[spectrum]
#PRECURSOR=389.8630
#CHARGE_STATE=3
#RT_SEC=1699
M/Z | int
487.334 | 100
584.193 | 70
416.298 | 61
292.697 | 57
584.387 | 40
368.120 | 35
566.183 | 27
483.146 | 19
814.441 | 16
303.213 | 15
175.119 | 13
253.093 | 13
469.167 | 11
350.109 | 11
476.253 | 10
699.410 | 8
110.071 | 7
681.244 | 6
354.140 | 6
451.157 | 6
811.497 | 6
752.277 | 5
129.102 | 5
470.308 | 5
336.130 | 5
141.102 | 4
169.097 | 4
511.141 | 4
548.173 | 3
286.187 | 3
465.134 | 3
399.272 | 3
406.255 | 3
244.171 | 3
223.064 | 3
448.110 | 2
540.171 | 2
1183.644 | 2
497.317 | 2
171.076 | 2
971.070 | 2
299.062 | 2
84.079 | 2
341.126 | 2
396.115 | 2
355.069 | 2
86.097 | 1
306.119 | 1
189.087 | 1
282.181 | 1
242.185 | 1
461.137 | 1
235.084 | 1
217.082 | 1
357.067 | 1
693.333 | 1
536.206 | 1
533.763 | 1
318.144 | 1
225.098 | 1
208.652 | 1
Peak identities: 175.12: y1; 303.21: y2; 416.30: y3; 208.65: y3 2+; 487.33: y4; 244.17: y4 2+; 584.39: y5; 292.70: y5 2+; 699.41: y6; 814.44: y7; 476.25: y8 2+; 533.76: y9 2+; 217.08: b2; 354.14: b3; 469.17: b4; 584.19: b5; 681.24: b6; 341.13: b6 2+; 752.28: b7; 286.19: y2-NH3; 399.27: y3-NH3; 470.31: y4-NH3; 336.13: b3-H2O; 451.16: b4-H2O; 566.18: b5-H2O; 189.09: a2; 141.10: int. PA-CO; 169.10: int. PA; 225.10: int. DH-CO; 242.19: int. LK; 253.09: int. DH; 282.18: int. PAL; 368.12: int. DHD; 483.15: int. DHDD; 84.08: imm K-NH3; 86.10: imm L/I; 110.07: imm H
Interpretation: TDHDDPALKR
Confidence: 0.99
PTMs: none
Error: -0.7 ppm
Share of listed intensity explained: 90%
Bonds covered: 9 of 9
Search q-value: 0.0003
Species: Mus musculus
Neutral mass: 1166.567 Da

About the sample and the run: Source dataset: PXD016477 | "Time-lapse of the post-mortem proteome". organism=Mus musculus. Sample details: strain: CBB6F1; material: mandible (dentary); genotype: wild type; treatment: post-mortem at 21 °C; time: 24 h post-mortem. Cleavage enzyme: trypsin. Spectrometer: Q Exactive.